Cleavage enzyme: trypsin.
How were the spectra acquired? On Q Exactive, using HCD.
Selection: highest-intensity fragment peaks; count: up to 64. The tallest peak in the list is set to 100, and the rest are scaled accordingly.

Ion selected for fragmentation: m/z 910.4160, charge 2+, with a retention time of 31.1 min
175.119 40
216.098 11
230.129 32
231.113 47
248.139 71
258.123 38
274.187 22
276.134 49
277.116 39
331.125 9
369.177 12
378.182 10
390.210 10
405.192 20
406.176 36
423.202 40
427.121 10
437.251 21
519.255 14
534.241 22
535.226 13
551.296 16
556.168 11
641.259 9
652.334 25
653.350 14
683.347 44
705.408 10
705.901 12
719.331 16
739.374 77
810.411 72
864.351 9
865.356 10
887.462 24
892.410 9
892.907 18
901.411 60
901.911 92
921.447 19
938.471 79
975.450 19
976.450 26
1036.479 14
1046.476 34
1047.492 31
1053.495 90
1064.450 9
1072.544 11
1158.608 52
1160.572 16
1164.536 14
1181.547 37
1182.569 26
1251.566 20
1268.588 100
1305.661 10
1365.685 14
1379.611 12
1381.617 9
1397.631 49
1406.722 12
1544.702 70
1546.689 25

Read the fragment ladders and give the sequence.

Precursor neutral mass is 1818.817 Da (m/z 910.4160, charge state 2+).

The y series goes from the C-terminus, and its starting value is water plus a proton (19.018):
y1 175.119: +156.101 = R
y2 274.187: +99.068 = V
y3 437.251: +163.064 = Y
y4 551.296: +114.045 = N
y6 739.374: +188.078 = possibly G + M, or S + T
y7 810.411: +71.037 = A
y8 938.471: +128.060 = Q
y9 1053.495: +115.024 = D
y10 1181.547: +128.052 = Q
y11 1268.588: +87.041 = S
y12 1397.631: +129.043 = E
y13 1544.702: +147.071 = F
Remainder from the last y ion to MH+: 275.12 = possibly F + Q, or K + M(+15.99)

Beginning at a proton (1.007), read the b ions from the N-terminus:
b2 276.134: +275.127 = possibly F + Q, or K + M(+15.99)
b3 423.202: +147.068 = F

Putting the steps together: <gap 275.127>FESQDQA<gap 188.078>NYVR. This is not a full sequence.

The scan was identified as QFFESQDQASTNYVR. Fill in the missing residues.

Gap 275.127 -> QF (275.127)
Gap 188.078 -> ST (188.080)
Calculated mass 1818.817 Da; observed 1818.817 Da.

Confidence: very strong, 99%
Identified fragments:
y1 175.12
int. SQ 216.10
a2 248.14
b2-H2O 258.12
y2 274.19
b2 276.13
int. FE 277.12
int. SQD 331.13
b3-H2O 405.19
b3-NH3 406.18
b3 423.20
y3 437.25
b4-H2O 534.24
y4 551.30
y6 739.37
y7 810.41
b7-H2O 864.35
b7-H2O isotope 865.36
p-H2O 2+ 901.41
p-NH3 2+ 901.91
y8-NH3 921.45
y8 938.47
y9-NH3 1036.48
y9 1053.50
y10-NH3 1164.54
y10 1181.55
y11-NH3 1251.57
y11 1268.59
y12-H2O 1379.61
y12 1397.63
y13 1544.70